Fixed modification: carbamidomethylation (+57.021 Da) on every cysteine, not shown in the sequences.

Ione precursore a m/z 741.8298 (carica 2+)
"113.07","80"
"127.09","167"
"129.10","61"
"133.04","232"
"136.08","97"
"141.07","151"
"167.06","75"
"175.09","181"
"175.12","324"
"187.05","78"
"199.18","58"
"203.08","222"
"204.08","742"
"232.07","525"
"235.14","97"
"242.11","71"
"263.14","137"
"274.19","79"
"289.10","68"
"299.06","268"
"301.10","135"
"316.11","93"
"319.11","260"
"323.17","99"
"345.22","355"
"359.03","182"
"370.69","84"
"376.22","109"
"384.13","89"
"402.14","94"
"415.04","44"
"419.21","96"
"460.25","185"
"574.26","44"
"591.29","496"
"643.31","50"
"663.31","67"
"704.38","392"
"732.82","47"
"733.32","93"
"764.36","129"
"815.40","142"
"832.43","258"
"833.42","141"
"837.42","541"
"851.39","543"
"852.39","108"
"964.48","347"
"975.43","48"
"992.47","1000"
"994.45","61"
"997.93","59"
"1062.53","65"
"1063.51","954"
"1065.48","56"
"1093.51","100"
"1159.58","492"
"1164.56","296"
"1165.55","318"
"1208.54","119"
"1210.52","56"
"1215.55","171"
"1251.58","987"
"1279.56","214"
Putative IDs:
- CASTACQIMDAVR 99%
Modified residues: only the fixed ones | Explained intensity: 56% | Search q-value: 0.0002 | From protein: AT28824p (Pgm2a, Q86NU8) | Position in protein: 55-67 | Protein's organism: Drosophila melanogaster | Observed mass: 1481.645 Da | Stretches of unproven order: C1-A2
Marked peaks:
  992.47 y8
  1251.58 y11
  1063.51 y9
  204.08 a2
  232.07 b2
  591.29 y5
  704.38 y6
  345.22 y3
  175.12 y1
  1164.56 y10
  319.11 b3
  832.43 y7
  133.04 a1
  460.25 y4
  815.40 y7-NH3
  301.10 b3-H2O
  402.14 b4-H2O
  733.32 precursor-NH3^2+
  274.19 y2
  289.10 int. CQ
  975.43 y8-NH3
  732.82 precursor-H2O^2+
  574.26 y5-NH3
Probable co-eluting peptide: AMADEISTMEVER (2+, m/z 741.34): b2 203.08, y5 663.31, y6 764.36, y7 851.39, y8 964.48, y10 1208.54

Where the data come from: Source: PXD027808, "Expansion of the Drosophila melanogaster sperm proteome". Species sampled: Drosophila melanogaster. Experimental condition: strain: w1118; material: sperm from seminal vesicles; time: 7 days old; medium: cornmeal medium. Proteins were subjected to digestion with trypsin. The spectra were recorded on Q Exactive.